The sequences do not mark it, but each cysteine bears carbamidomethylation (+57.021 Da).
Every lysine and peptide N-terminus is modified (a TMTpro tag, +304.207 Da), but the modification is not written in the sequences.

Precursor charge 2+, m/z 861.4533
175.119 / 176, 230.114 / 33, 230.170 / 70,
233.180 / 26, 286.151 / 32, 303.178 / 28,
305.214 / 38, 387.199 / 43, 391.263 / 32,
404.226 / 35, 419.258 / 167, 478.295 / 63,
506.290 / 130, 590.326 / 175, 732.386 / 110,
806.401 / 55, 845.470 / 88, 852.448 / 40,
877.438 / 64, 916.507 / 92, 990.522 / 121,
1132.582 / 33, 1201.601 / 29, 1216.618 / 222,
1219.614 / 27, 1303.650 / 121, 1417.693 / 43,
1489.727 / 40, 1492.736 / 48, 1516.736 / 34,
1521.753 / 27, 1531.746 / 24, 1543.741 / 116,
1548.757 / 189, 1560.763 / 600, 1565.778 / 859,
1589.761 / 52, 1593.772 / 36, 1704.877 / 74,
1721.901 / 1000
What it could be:
  NSPELASESVTQR	99%
Mods: only the fixed ones
Elemental formula: C65[13C]7H121N19[15N]2O27
Mass error: +0.2 ppm
Explained intensity: 56%
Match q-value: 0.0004
From protein: Supervillin (SVIL, O95425)
Residues: 318-330
Taxon: Homo sapiens
Precursor neutral mass: 1720.892 Da
Order not shown by the fragments: P3-E4, S7-E8
Explained peaks: 175.119: y1, 286.151: y2-NH3, 303.178: y2, 305.214: tag ion, 387.199: y3-NH3, 391.263: a1, 404.226: y3, 419.258: b1, 478.295: a2, 506.290: b2, 590.326: y5, 732.386: b4, 806.401: y7, 845.470: b5, 852.448: p-H2O 2+, 877.438: y8, 916.507: b6, 990.522: y9, 1132.582: b8, 1201.601: b9-H2O, 1216.618: y11, 1219.614: b9, 1303.650: y12, 1721.901: p

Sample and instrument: This one is from Homo sapiens. enzyme=trypsin. Instrument: Q Exactive HF-X. The peak lists were processed by MaxQuant, which moves fragments of known charge to their 1+ m/z.